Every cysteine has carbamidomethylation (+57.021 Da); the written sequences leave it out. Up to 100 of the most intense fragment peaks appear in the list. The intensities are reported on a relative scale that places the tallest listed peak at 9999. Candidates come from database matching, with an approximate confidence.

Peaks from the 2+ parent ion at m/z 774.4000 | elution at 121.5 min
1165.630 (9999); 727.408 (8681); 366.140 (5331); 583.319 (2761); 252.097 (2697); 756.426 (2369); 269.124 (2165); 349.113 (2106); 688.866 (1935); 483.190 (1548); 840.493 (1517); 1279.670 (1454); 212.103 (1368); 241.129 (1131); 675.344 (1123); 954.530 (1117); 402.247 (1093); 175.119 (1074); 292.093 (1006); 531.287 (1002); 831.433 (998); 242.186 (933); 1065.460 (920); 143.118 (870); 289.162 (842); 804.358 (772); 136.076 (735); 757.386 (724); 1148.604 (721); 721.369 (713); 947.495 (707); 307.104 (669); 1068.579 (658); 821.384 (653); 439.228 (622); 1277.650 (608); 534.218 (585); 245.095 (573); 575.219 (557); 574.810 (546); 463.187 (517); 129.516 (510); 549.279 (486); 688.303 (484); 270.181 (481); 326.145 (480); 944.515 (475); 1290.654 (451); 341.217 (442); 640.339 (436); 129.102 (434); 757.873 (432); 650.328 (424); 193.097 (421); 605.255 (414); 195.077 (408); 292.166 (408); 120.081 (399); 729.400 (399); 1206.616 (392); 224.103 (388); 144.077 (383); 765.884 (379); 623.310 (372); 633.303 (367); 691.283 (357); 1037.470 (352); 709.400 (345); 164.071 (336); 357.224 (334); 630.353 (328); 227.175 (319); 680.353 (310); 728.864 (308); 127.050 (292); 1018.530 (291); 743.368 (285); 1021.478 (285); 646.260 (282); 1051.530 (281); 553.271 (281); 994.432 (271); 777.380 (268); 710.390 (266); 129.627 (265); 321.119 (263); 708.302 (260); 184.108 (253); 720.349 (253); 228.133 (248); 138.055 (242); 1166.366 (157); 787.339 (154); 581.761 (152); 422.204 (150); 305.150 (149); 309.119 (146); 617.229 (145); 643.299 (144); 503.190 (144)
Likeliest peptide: not identified

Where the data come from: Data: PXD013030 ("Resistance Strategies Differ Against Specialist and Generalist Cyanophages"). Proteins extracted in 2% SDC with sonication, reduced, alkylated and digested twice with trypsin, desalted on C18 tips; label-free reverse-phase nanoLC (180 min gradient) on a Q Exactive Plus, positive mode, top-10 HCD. The sample: organism: Synechococcus; treatment: cyanophage infection. Enzymatic digestion was performed using trypsin. Fragmentation technique: HCD.